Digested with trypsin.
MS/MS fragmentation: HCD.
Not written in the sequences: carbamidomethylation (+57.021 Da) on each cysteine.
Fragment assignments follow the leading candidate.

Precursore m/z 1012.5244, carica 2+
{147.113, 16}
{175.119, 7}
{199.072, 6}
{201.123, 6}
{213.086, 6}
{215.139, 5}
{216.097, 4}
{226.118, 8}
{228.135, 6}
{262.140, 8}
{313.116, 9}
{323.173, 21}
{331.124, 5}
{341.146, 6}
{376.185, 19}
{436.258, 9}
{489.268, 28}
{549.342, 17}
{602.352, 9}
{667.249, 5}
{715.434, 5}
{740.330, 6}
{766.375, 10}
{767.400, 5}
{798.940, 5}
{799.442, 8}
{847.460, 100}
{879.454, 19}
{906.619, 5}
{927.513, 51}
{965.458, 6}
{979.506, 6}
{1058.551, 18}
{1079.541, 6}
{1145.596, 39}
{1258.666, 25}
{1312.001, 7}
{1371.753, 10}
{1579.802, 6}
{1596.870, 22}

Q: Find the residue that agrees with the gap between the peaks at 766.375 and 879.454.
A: Delta = 113.079; match: leucine or isoleucine (L/I) (residue mass 113.084).

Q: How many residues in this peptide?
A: Peptide length = 18 residues.

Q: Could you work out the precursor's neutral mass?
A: 2023.034 Da. Working: subtract the proton mass 1.00728 from the m/z, then multiply by 2.

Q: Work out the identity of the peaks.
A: 147.113 = y1 | 199.072 = b2-H2O | 201.123 = int(LS) | 213.086 = int(PD) | 216.097 = int(TN) | 226.118 = int(PQ) | 228.135 = int(LN) | 262.140 = y2 | 313.116 = b3-H2O | 323.173 = int(PPQ) | 331.124 = b3 | 376.185 = y3 | 436.258 = int(PPQL) | 489.268 = y4 | 549.342 = int(PPQLL) | 602.352 = y5 | 715.434 = y6 | 766.375 = b7 | 798.940 = y14²⁺ | 799.442 = y14²⁺ iso1 | 847.460 = y15²⁺ | 879.454 = b8 | 927.513 = y8 | 1058.551 = y9 | 1145.596 = y10 | 1258.666 = y11 | 1371.753 = y12 | 1596.870 = y14

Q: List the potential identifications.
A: DTNPPQLLSMPDIILNDK
Chance of being right: 99%
Also possible: none

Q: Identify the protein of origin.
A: CUB domain-containing protein (Bd1247, Q6MNK4, Bdellovibrio bacteriovorus), residues 135 to 152.

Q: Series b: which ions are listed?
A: b3, b7 and b8.